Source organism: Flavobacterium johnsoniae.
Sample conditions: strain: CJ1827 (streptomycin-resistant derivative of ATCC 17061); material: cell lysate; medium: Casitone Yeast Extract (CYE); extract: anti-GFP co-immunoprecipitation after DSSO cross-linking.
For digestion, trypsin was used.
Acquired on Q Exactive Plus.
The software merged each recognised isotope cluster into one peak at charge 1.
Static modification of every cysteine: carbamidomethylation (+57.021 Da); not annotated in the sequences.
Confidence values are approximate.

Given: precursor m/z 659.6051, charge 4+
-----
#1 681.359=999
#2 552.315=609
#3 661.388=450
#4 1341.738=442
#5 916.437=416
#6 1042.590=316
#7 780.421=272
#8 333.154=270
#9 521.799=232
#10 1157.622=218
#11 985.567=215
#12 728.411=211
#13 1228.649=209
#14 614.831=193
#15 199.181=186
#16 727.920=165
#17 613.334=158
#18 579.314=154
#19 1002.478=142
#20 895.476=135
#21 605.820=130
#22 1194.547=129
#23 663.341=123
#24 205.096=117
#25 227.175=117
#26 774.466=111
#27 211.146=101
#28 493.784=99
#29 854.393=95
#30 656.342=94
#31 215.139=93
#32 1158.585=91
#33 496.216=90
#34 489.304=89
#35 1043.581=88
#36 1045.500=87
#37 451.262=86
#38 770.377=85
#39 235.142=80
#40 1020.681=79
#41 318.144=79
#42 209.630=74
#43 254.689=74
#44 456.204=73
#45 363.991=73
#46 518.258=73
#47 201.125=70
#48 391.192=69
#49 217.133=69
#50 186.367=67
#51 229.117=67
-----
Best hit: GFQYVLDGSTLLLADGPNITADVKK
Estimated confidence: very strong
Mods: none
Elemental formula: C119H191N29O38
Explained intensity: 39%
Bond coverage: 12 of 24
Species: Flavobacterium johnsoniae
Precursor neutral mass: 2634.391 Da
Assignments:
205.096  b2
333.154  b3
489.304  y4
496.216  b4
521.799  y10++
579.314  y11++
605.820  y12-H2O++
614.831  y12++
661.388  y6
727.920  y14++
774.466  y7
985.567  y9
1042.590  y10
1157.622  y11
1228.649  y12
1341.738  y13